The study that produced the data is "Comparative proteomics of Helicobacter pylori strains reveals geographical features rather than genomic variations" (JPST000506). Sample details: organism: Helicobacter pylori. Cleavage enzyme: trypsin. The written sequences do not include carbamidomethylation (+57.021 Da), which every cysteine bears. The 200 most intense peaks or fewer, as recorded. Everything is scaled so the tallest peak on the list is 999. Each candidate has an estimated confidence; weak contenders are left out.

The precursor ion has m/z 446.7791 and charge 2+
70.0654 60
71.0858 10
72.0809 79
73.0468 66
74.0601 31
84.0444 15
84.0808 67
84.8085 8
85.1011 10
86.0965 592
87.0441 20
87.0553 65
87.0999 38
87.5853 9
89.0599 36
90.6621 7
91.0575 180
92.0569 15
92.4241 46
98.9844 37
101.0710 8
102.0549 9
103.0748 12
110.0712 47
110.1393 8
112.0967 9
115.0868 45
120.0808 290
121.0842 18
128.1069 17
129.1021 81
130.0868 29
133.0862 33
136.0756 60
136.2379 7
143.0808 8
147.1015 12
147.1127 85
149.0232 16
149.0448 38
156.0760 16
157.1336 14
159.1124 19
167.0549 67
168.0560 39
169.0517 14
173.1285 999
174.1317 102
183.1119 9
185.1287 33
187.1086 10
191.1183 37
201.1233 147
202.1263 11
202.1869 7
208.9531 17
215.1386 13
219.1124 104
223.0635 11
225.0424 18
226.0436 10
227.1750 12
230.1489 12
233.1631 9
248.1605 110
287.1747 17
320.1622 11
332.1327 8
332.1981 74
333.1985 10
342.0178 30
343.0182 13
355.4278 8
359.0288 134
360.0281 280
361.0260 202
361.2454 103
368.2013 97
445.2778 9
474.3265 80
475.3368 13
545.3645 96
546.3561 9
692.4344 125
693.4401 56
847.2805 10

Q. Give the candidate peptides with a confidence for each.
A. SLFAILTK
How sure: confident, 99%

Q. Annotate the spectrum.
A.
- 173.1285: a2
- 86.0965: imm(L/I)
- 120.0808: imm(F)
- 201.1233: b2
- 692.4344: y6
- 248.1605: y2
- 219.1124: int. FA
- 361.2454: y3
- 174.1317: a2 isotope
- 545.3645: y5
- 147.1127: y1
- 129.1021: y1-H2O
- 474.3265: y4
- 332.1981: int. LFA
- 84.0808: imm(K-NH3)
- 693.4401: y6 isotope
- 87.0999: imm(L/I) isotope
- 191.1183: int. FA-CO
- 185.1287: int. AI
- 74.0601: imm(T)
- 130.0868: y1-NH3
- 121.0842: imm(F) isotope
- 157.1336: int. AI-CO
- 215.1386: int. LT
- 475.3368: y4 isotope
- 230.1489: y2-H2O
- 227.1750: int. IL
- 202.1263: b2 isotope
- 333.1985: int. LFA isotope
- 445.2778: int. LFAI
- 183.1119: b2-H2O